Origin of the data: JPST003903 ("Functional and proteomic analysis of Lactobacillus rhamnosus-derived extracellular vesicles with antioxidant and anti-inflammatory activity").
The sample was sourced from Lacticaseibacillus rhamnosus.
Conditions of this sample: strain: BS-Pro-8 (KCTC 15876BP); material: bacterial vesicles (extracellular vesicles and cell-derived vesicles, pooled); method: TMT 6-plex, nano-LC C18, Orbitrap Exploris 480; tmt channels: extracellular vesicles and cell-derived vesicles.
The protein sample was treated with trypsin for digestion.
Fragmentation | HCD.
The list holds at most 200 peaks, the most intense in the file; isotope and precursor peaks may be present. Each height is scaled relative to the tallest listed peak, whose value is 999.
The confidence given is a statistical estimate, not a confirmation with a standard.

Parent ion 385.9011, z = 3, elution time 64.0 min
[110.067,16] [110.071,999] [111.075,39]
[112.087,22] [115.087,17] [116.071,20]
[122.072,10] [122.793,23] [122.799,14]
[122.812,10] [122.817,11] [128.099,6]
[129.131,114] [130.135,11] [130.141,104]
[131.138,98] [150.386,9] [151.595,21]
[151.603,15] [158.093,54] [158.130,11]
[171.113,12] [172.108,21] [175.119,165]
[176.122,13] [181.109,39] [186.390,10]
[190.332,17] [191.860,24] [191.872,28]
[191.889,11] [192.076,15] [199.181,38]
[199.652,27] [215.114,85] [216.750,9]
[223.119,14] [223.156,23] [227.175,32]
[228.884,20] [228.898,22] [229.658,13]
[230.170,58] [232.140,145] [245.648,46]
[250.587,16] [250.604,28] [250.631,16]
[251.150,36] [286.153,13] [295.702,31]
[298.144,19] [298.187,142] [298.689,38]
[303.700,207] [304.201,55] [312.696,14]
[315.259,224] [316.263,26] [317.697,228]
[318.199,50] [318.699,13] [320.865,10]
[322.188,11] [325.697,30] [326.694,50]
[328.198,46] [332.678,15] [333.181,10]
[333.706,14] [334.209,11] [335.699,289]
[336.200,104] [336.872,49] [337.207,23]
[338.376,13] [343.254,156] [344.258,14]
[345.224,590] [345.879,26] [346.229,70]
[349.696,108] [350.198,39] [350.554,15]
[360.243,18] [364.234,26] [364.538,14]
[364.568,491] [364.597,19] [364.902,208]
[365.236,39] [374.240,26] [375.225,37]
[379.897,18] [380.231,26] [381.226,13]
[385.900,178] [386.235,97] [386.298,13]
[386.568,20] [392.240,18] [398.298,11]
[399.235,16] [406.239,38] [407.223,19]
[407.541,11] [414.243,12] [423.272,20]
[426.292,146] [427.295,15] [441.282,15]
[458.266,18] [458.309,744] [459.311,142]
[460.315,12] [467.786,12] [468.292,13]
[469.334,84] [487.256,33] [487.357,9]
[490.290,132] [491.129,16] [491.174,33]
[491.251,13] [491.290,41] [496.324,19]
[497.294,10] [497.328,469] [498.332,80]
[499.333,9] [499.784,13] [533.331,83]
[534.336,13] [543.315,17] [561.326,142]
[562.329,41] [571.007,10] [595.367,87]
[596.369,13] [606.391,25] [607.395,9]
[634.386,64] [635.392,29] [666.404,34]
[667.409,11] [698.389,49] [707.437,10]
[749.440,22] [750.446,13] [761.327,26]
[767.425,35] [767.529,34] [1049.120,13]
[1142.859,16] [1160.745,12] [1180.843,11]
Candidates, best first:
1. [TMT6plex]-IM[Oxidation]AHLLGR (almost certain)
PTMs: a TMT 6/10/11-plex tag on the N-terminus and oxidation on M2
Formula: C48[13C]4H91N14[15N]O12S
Theoretical neutral mass: 1154.6797 Da
Error: +1.5 ppm
Matched intensity: 74%
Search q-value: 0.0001
From protein: Phosphoenolpyruvate-protein phosphotransferase (ptsP, A0AAP8LWJ1)
Organism: Lacticaseibacillus rhamnosus
Precursor neutral mass: 1154.681 Da
Order not shown by the fragments: none
Ion assignments: 110.07 imm H | 111.08 imm H M+1 | 112.09 imm R-NH3 | 129.13 reporter ion | 130.14 reporter ion | 130.14 reporter ion | 131.14 reporter ion | 158.09 y1-NH3 | 171.11 internal LG | 175.12 y1 | 176.12 y1 M+1 | 199.18 internal LL-CO | 215.11 y2-NH3 | 223.16 internal HL-CO | 227.18 internal LL | 229.66 y4++ | 230.17 intact tag | 232.14 y2 | 251.15 internal HL | 298.19 y5++ | 298.69 y5++ M+1 | 315.26 a1 | 316.26 a1 M+1 | 322.19 internal AHL | 328.20 y3-NH3 | 333.71 y6++ | 334.21 y6++ M+1 | 343.25 b1 | 344.26 b1 M+1 | 345.22 y3 | 346.23 y3 M+1 | 349.70 b4++ | 350.20 b4++ M+1 | 364.23 internal HLL | 364.57 p-CH4SO+++ | 364.90 p-CH4SO+++ M+1 | 365.24 p-CH4SO+++ M+2 | 375.23 y7-CH4SO++ | 379.90 p-H2O+++ | 385.90 p+++ | 386.24 p+++ M+1 | 386.57 p+++ M+2 | 406.24 b5++ | 407.22 y7++ | 426.29 b2-CH4SO | 427.30 b2-CH4SO M+1 | 441.28 y4-NH3 | 458.31 y4 | 459.31 y4 M+1 | 460.32 y4 M+2 | 490.29 b2 | 497.33 b3-CH4SO | 498.33 b3-CH4SO M+1 | 499.33 b3-CH4SO M+2 | 533.33 a3 | 534.34 a3 M+1 | 543.32 b3-H2O | 561.33 b3 | 562.33 b3 M+1 | 595.37 y5 | 596.37 y5 M+1 | 634.39 b4-CH4SO | 635.39 b4-CH4SO M+1 | 666.40 y6 | 667.41 y6 M+1 | 698.39 b4 | 749.44 y7-CH4SO | 750.45 y7-CH4SO M+1